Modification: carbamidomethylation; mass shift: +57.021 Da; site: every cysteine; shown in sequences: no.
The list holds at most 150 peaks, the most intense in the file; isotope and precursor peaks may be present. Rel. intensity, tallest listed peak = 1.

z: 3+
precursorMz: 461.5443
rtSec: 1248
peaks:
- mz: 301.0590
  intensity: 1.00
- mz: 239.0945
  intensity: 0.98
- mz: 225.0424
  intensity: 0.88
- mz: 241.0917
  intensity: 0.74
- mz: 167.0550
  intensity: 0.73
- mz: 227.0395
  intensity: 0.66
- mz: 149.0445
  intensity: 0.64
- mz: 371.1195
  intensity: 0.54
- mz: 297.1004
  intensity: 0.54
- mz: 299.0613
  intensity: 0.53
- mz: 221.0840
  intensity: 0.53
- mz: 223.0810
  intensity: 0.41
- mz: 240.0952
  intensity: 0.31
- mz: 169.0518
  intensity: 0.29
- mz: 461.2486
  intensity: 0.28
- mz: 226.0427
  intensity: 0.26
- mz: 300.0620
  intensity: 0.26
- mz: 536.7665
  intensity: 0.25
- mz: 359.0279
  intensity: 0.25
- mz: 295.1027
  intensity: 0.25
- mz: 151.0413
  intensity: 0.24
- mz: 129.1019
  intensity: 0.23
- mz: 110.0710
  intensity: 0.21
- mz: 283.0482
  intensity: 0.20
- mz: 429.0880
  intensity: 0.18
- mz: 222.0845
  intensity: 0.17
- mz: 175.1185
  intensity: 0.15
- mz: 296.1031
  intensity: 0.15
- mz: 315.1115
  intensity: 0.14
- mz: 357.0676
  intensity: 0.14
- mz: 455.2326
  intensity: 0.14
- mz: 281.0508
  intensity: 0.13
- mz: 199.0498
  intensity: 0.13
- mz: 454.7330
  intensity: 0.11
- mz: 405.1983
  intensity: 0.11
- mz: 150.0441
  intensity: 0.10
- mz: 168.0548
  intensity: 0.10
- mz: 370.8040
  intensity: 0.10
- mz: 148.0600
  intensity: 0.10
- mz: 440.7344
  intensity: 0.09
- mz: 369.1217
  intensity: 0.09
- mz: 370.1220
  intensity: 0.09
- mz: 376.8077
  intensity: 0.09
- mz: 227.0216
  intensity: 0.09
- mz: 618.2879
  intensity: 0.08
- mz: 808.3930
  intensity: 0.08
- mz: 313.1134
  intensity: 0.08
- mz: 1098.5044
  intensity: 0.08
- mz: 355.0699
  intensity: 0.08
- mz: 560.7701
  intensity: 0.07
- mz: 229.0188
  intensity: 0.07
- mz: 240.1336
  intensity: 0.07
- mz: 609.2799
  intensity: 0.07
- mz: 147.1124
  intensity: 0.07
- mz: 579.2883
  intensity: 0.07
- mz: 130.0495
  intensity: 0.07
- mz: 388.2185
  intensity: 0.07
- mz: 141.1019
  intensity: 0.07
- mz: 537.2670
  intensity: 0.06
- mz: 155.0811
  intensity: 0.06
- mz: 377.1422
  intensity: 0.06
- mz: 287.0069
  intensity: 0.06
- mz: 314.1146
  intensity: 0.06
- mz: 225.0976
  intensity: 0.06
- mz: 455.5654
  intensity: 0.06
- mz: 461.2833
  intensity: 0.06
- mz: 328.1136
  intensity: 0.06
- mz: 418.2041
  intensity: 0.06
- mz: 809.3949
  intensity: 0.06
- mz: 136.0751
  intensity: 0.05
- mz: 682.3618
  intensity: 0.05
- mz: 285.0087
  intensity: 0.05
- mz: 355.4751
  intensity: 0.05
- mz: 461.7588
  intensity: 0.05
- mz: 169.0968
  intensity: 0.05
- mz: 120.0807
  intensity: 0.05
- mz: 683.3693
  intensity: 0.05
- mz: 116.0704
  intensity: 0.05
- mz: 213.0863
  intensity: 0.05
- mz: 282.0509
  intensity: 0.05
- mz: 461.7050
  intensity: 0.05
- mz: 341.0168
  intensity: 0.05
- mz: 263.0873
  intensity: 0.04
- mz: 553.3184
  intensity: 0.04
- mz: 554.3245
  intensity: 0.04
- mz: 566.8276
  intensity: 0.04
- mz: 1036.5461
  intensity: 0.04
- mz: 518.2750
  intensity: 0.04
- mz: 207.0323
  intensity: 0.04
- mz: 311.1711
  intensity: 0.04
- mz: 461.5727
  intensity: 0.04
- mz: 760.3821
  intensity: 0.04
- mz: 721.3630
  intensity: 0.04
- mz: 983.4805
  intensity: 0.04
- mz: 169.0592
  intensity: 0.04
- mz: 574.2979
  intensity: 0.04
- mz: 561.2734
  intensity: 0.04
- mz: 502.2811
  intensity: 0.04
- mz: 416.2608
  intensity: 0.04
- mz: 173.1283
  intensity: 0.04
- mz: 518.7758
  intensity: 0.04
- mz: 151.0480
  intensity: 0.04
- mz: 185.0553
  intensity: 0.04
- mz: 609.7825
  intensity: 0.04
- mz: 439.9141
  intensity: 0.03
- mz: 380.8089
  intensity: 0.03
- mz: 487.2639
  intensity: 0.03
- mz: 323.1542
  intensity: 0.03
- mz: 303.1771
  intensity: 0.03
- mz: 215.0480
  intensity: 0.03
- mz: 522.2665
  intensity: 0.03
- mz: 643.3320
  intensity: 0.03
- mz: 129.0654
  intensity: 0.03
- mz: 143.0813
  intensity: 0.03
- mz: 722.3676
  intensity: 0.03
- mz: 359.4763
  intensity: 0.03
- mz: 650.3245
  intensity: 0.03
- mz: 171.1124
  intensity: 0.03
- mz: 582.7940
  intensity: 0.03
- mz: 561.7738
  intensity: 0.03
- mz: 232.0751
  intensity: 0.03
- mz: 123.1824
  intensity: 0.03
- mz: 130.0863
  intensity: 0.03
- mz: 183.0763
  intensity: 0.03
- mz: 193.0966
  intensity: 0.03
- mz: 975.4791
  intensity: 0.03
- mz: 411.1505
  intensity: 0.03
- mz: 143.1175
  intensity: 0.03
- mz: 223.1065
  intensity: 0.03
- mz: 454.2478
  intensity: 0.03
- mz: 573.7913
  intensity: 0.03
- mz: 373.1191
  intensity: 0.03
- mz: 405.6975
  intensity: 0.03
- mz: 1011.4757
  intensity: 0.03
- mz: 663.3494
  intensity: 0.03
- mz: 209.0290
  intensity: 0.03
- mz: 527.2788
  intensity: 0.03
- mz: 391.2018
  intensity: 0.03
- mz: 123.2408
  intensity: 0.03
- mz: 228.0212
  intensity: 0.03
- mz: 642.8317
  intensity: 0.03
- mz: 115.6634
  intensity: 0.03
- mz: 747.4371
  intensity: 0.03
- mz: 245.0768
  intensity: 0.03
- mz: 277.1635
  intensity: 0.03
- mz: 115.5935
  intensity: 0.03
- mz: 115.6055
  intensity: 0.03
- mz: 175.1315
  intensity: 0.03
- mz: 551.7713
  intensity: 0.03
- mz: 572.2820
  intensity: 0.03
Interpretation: HSEGLREVPDDE
Match confidence: good, 90%
Modifications: none
Molecular formula: C56H87N17O24
Mass error: +0.1 ppm
Backbone bonds with an ion: 5 of 11
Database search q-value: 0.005
Protein match: MTOR-associated protein MEAK7 (MEAK7, Q6P9B6)
Species: Homo sapiens
Neutral mass: 1381.611 Da
Peak labels: 110.0710 is imm. H | 130.0495 is y1-H2O | 148.0600 is y1 | 225.0976 is b2 | 245.0768 is y2-H2O | 263.0873 is y2 | 405.1983 is b7++ | 405.6975 is b7++ M+1 | 454.7330 is b8++ | 551.7713 is b10-H2O++ | 560.7701 is b10++ | 561.2734 is b10++ M+1 | 561.7738 is b10++ M+2 | 609.2799 is b11-H2O++ | 609.7825 is b11-H2O++ M+1 | 618.2879 is b11++ | 1011.4757 is y9-H2O

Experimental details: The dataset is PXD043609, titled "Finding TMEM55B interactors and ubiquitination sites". Sample from Homo sapiens. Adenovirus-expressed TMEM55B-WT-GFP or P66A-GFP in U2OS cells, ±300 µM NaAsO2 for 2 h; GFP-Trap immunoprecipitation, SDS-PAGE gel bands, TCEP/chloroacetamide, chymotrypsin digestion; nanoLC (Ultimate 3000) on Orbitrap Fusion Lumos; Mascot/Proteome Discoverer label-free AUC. Sample conditions: strain: U2OS; material: cells; genotype: overexpression of TMEM55B-GFP; extract: GFP immunoprecipitation, gel bands. The instrument in this experiment was Orbitrap Fusion Lumos; ions were fragmented by HCD.